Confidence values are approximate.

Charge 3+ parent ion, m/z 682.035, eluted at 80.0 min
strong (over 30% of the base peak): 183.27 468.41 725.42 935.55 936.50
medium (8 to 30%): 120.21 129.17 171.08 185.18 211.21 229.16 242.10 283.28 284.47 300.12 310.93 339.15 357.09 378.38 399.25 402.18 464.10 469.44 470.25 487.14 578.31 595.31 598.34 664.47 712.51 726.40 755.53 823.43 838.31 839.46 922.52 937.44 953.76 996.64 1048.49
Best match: (+43.01)-VAGKPVC(+57.02)LQLPIGAESSFK
Confidence: weak, 55%
Lower-ranked matches: VAGK(+43.01)PVC(+57.02)LQLPIGAESSFK - very weak, 30%; anything else - very weak, 15%
Protein match: Elongation factor G (fusA, A9W4P8); Protein positions: 155-173; Protein's organism: Methylorubrum extorquens
Fragment annotation for the first candidate: 935.55 y9, 468.41 y4 or y9²⁺, 936.50 y9 isotope, 725.42 y7, 399.25 b4, 726.40 y7 isotope, 378.38 b7²⁺, 120.21 imm. F, 755.53 b7, 996.64 b9, 1048.49 y10, 823.43 y15²⁺ or b16-H2O²⁺, 578.31 b6-NH3, 838.31 y8, 129.17 y1-H2O

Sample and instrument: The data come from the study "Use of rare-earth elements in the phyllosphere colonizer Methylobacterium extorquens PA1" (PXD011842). In terms of species, the sample is from Methylorubrum extorquens PA1. Conditions of this sample: strain: PA1; material: bacterial cells. Protease: trypsin. These are HCD spectra acquired on Orbitrap Fusion. Fragments were measured at unit resolution, so match them within 0.5 m/z.